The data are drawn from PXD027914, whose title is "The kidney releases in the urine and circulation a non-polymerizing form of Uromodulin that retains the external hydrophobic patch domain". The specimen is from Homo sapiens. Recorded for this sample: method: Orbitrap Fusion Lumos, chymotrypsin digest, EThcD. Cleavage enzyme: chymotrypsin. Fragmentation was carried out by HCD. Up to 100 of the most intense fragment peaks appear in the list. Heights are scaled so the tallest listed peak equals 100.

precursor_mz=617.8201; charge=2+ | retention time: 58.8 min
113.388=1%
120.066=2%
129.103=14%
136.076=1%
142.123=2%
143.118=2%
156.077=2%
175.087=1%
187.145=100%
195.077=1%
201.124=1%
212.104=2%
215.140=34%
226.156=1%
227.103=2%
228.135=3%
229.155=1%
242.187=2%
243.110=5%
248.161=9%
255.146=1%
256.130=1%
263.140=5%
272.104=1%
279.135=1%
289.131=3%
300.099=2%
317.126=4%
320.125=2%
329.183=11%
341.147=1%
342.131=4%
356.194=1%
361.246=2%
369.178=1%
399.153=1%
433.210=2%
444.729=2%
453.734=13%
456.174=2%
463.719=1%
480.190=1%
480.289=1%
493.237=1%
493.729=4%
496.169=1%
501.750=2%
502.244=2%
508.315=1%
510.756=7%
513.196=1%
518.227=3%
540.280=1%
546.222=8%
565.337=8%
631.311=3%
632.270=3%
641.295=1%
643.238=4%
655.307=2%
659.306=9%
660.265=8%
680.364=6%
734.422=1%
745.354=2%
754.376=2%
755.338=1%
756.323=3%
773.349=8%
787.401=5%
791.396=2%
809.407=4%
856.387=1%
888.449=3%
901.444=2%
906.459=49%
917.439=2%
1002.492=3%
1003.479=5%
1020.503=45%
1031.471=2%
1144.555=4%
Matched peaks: 120.066 is y1, 187.145 is a2, 212.104 is internal-NP, 215.140 is b2, 227.103 is internal-PE, 228.135 is internal-IN, 242.187 is internal-IK, 248.161 is y2, 320.125 is internal-DGF, 329.183 is b3, 341.147 is internal-NPE, 342.131 is internal-PED, 361.246 is y3, 399.153 is internal-PEDG, 433.210 is internal-DGFI, 444.729 is y8-H2O²⁺, 453.734 is y8²⁺, 456.174 is internal-NPED, 501.750 is y9-H2O²⁺, 502.244 is y9-NH3²⁺, 508.315 is y4, 510.756 is y9²⁺, 546.222 is internal-PEDGF, 565.337 is y5, 659.306 is internal-PEDGFI, 680.364 is y6, 791.396 is y7-H2O, 809.407 is y7, 856.387 is b8-H2O, 888.449 is y8-H2O, 906.459 is y8, 1002.492 is y9-H2O, 1003.479 is y9-NH3, 1020.503 is y9
Top hit: TINPEDGFIKT
Estimated probability: 0.99
PTMs: none | Mass error: +1.2 ppm | Backbone bonds with an ion: 9 of 10 | Precursor neutral mass: 1233.626 Da | Order not fixed by the main ion series: T1-I2